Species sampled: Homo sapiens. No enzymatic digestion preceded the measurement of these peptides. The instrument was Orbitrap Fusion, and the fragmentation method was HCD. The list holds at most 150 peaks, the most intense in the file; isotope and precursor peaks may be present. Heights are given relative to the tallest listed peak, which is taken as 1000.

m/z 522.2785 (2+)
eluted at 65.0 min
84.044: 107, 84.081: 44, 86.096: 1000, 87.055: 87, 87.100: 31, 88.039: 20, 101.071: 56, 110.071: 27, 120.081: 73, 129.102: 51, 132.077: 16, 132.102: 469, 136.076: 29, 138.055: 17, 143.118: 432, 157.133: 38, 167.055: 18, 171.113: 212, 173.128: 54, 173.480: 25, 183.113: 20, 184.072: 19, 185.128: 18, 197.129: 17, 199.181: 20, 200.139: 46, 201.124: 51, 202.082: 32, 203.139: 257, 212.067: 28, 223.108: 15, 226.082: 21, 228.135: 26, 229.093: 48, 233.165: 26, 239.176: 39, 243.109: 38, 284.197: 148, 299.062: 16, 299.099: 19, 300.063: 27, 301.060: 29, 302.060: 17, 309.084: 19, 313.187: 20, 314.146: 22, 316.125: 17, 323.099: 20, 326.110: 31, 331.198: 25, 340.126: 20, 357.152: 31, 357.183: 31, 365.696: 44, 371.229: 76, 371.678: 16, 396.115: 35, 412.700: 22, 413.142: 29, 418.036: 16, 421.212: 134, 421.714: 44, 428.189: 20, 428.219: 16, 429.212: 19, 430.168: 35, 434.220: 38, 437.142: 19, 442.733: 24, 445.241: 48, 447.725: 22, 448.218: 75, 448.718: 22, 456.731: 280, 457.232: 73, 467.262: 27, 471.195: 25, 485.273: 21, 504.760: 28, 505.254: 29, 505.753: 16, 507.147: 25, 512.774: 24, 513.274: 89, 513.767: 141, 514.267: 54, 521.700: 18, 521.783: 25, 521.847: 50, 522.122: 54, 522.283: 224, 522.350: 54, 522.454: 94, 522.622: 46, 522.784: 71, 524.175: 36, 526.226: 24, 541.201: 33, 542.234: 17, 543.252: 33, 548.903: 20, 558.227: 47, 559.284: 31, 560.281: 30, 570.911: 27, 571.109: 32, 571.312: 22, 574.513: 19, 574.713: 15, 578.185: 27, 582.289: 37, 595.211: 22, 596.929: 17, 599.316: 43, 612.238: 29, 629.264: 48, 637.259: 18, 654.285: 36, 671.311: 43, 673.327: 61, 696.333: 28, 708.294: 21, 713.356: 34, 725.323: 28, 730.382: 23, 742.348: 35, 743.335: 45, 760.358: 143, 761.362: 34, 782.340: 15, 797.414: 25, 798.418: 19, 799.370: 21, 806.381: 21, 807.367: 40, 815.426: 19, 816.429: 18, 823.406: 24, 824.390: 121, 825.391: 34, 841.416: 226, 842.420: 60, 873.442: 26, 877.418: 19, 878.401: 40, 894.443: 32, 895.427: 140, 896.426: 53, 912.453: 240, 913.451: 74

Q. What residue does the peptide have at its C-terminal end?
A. Leucine or isoleucine (L/I)

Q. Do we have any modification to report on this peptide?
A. Nope.

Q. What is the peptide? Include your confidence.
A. GLLSNNNQAL (prob. 99%)

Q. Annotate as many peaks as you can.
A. imm Q-NH3 = 84.044, imm L/I = 86.096, imm N = 87.055, imm L/I 13C = 87.100, imm Q = 101.071, y1 = 132.102, a2 = 143.118, b2 = 171.113, int(LS-CO) = 173.128, int(LS-H2O) = 183.113, int(SN-H2O) = 184.072, y2-H2O = 185.128, int(LS) = 201.124, int(SN) = 202.082, y2 = 203.139, int(NN) = 229.093, int(NQ) = 243.109, b3 = 284.197, y3-H2O = 313.187, int(NQA) = 314.146, int(SNN) = 316.125, y3 = 331.198, int(NNQ) = 357.152, b4 = 371.229, int(NNQA) = 428.189, y4-NH3 = 428.219, int(LSNN) = 429.212, int(SNNN) = 430.168, y4 = 445.241, b5-H2O = 467.262, int(NNNQ) = 471.195, b5 = 485.273, precursor-H2O++ = 513.274, precursor-NH3++ = 513.767, precursor-NH3++ 13C = 514.267, y5 = 559.284, b6-NH3 = 582.289, b6 = 599.316, y6 = 673.327, b7-NH3 = 696.333, b7 = 713.356, y7-H2O = 742.348, y7-NH3 = 743.335, y7 = 760.358, y7 13C = 761.362, b8-H2O = 823.406, b8-NH3 = 824.390, b8-NH3 13C = 825.391, b8 = 841.416, b8 13C = 842.420, y8 = 873.442, b9-H2O = 894.443, b9-NH3 = 895.427, b9-NH3 13C = 896.426, b9 = 912.453, b9 13C = 913.451

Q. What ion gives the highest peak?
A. The peak at m/z 86.096 comes from imm L/I, that is, the immonium ion of leucine or isoleucine.

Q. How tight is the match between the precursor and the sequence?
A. m/z (calc) = 522.2776; error = +1.7 ppm.

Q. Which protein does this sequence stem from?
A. Ras GTPase-activating protein-binding protein 1 (G3BP1, Q13283), residues 96 to 105.

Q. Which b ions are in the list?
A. b2, b3, b4, b5, b6, b7, b8 and b9.